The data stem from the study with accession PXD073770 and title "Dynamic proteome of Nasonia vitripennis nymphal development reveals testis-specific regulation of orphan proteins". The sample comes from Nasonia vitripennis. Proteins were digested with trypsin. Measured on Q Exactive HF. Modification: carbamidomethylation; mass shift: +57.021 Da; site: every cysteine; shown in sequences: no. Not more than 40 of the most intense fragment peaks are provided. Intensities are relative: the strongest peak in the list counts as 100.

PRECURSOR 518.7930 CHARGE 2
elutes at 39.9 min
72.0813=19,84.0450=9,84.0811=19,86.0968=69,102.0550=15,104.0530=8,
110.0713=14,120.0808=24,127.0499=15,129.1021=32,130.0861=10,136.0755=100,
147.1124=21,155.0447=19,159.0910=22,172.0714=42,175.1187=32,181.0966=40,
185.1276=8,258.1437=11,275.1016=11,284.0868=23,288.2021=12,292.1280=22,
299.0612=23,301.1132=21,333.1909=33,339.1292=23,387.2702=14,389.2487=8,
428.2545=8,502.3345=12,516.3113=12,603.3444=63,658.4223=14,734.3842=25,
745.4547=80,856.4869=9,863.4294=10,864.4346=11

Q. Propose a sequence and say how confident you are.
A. YQSGVLLTR
How sure: 0.99

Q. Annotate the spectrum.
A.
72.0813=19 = Imm-V,84.0450=9 = Imm-Q-NH3,84.0811=19 = n/a,86.0968=69 = Imm-L/I,102.0550=15 = n/a,104.0530=8 = n/a,
110.0713=14 = n/a,120.0808=24 = n/a,127.0499=15 = n/a,129.1021=32 = n/a,130.0861=10 = n/a,136.0755=100 = Imm-Y,
147.1124=21 = n/a,155.0447=19 = n/a,159.0910=22 = n/a,172.0714=42 = n/a,175.1187=32 = y(1),181.0966=40 = n/a,
185.1276=8 = n/a,258.1437=11 = n/a,275.1016=11 = b(2)-NH3,284.0868=23 = n/a,288.2021=12 = n/a,292.1280=22 = b(2),
299.0612=23 = n/a,301.1132=21 = n/a,333.1909=33 = n/a,339.1292=23 = n/a,387.2702=14 = n/a,389.2487=8 = y(3),
428.2545=8 = y(8)-H2O++,502.3345=12 = y(4),516.3113=12 = n/a,603.3444=63 = n/a,658.4223=14 = y(6),734.3842=25 = n/a,
745.4547=80 = y(7),856.4869=9 = y(8)-NH3,863.4294=10 = n/a,864.4346=11 = n/a
Further peaks fit a co-eluting peptide: GNEMSEVLR, charge 2, m/z 517.75; its peaks: 172.0714 -> b(2), 288.2021 -> y(2), 301.1132 -> b(3), 387.2702 -> y(3), 516.3113 -> y(4), 603.3444 -> y(5), 734.3842 -> y(6), 863.4294 -> y(7)